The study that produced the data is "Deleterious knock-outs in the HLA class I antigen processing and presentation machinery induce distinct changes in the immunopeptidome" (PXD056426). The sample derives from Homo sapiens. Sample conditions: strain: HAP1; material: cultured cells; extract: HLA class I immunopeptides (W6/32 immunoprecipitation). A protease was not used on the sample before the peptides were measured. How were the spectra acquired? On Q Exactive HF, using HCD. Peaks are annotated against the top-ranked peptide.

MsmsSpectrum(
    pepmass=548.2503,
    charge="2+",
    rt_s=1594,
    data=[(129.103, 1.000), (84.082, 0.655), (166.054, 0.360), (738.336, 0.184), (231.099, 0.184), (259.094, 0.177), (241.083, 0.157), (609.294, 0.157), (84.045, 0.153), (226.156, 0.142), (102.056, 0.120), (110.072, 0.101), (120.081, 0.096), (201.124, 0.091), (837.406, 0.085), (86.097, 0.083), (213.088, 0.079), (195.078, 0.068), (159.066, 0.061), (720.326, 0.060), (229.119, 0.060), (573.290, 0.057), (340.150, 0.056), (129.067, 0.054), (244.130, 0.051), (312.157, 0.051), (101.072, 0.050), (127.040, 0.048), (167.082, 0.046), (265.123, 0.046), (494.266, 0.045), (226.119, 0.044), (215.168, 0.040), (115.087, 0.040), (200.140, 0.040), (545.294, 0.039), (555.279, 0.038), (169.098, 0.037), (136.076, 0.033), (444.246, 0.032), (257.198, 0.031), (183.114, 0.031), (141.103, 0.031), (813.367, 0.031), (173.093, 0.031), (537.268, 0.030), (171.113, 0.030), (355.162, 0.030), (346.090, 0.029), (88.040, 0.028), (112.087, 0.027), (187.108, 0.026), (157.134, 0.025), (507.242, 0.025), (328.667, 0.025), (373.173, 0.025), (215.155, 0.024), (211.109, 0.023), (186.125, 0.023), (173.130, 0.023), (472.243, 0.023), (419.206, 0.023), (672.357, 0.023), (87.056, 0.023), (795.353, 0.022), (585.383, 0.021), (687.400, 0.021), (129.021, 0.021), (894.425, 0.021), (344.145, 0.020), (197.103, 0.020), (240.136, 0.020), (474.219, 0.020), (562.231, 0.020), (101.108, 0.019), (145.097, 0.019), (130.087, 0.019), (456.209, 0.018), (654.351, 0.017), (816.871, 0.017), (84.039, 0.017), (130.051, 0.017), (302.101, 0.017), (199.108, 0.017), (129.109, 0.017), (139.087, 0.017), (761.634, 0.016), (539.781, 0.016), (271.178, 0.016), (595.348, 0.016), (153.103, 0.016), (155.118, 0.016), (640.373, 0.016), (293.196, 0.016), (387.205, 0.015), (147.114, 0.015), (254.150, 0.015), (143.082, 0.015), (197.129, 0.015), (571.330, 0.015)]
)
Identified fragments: 166.054 y1 | 265.123 y2 | 494.266 y4 | 609.294 y5 | 738.336 y6 | 837.406 y7 | 419.206 y7²⁺ | 259.094 b2 | 201.124 y2-CH4SO | 545.294 y5-CH4SO | 720.326 y6-H2O | 387.205 y7-CH4SO²⁺ | 241.083 b2-H2O | 340.150 b3-H2O | 813.367 b7-H2O | 102.056 a1 | 231.099 a2 | 344.145 VED internal | 355.162 EDK-H2O internal | 373.173 EDK internal | 444.246 DKTV internal | 472.243 VEDK internal | 474.219 EDKT internal | 84.045 imm. E-H2O | 84.082 imm. K-NH3 | 88.040 imm. D | 101.108 imm. K
Candidate: EEVEDKTVM[Oxidation] [0.99]
Modifications: oxidation on M9 | Formula: C44H74N10O20S | Precursor error: +5.4 ppm | Bonds covered: 6 of 8 | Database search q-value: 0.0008 | From protein: Importin-8 (IPO8, O15397) | Location: 599-607 | Taxon: Homo sapiens | Precursor neutral mass: 1094.486 Da